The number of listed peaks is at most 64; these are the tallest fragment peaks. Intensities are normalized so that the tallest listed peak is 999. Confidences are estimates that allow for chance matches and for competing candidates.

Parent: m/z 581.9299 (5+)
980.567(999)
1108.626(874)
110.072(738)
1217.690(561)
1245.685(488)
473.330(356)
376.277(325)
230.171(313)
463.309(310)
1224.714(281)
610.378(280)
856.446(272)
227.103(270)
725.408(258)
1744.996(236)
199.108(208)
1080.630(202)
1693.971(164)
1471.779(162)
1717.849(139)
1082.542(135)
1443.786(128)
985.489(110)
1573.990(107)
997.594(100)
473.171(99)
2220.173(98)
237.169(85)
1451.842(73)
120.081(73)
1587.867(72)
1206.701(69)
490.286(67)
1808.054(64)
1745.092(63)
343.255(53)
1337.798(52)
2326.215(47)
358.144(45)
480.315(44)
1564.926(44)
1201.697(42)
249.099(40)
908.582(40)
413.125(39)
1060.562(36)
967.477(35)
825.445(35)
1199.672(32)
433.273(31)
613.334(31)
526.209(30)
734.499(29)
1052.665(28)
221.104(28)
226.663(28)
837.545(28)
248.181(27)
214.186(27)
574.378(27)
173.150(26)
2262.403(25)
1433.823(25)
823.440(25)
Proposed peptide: [TMT6plex]-LHTNK[TMT6plex]GDLNLELHC[Carbamidomethyl]DLTPK[TMT6plex] (prob. 99%)
Modified residues: a TMT 6/10/11-plex tag on the N-terminus, a TMT 6/10/11-plex tag on K5, carbamidomethylation on C14 and a TMT 6/10/11-plex tag on K19 | Precursor mass error: +1.1 ppm | Explained intensity: 28% | Backbone bonds with an ion: 11 of 18 | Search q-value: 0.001 | Protein: RING-type E3 ubiquitin-protein ligase PPIL2 (PPIL2, Q13356) | Neutral mass: 2904.613 Da | Order not shown by the fragments: T3-K5, G6-D7, L12-L16
Peak identities:
110.07	immonium H
473.33	y2
376.28	y1
230.17	cleaved tag
1224.71	b7
1693.97	b11
237.17	y2^2+
1451.84	b9
1206.70	b7-18
343.26	b1
1337.80	b8
480.32	b2
1564.93	b10
413.13	int(HC[Carbamidomethyl]D)
526.21	int(LHC[Carbamidomethyl]D)
1052.67	b5
574.38	y3
1433.82	b9-18

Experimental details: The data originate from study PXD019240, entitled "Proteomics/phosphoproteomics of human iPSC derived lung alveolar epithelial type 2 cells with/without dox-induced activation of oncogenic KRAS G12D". The sample was taken from Homo sapiens. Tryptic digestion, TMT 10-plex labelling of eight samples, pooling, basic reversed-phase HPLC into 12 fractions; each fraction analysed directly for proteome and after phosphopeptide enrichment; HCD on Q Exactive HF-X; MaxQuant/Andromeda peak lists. Recorded for this sample: strain: iPSC line with NKX2-1 GFP and SFTPC tdTomato reporters; material: iPSC-derived alveolar epithelial type 2 cells; genotype: doxycycline-inducible KRAS G12D in AAVS1; extract: whole proteome; tmt mix: doxycycline vs vehicle. For digestion, trypsin was used. Instrument | Q Exactive HF-X. The peak lists were processed by MaxQuant, which moves fragments of known charge to their 1+ m/z.